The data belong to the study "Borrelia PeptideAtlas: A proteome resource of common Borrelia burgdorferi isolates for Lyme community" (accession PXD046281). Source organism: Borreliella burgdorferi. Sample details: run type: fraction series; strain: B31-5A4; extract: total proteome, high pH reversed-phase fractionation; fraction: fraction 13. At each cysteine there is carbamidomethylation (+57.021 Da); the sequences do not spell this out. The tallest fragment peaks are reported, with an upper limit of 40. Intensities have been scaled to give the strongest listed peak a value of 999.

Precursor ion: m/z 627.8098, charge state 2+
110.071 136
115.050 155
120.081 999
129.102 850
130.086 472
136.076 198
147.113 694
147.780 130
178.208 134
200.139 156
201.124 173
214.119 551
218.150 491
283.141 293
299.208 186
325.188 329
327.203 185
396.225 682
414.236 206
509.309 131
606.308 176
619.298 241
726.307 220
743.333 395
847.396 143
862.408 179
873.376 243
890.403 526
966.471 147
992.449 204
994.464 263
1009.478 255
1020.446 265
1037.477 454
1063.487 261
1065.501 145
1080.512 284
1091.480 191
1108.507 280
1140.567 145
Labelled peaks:
m/z 129.10: y1-H2O
m/z 130.09: y1-NH3
m/z 136.08: imm Y
m/z 147.11: y1
m/z 200.14: y2-H2O
m/z 201.12: y2-NH3
m/z 214.12: b2
m/z 218.15: y2
m/z 299.21: a3
m/z 327.20: b3
m/z 619.30: prec-NH3^2+
m/z 1009.48: a9
m/z 1020.45: b9-NH3
m/z 1037.48: b9
m/z 1080.51: a10
m/z 1091.48: b10-NH3
m/z 1108.51: b10
m/z 1140.57: y10
Top candidate: NVLDGYN[+0.9840]IM[+15.9949]AK
ID confidence: likely
Lower-ranked matches: NVLDGYNIM[+15.9949]AK picked at isotope +1 - long shot
A deamidated peptide is hard to tell from a heavier isotope of the unmodified one.
Measured neutral mass: 1253.605 Da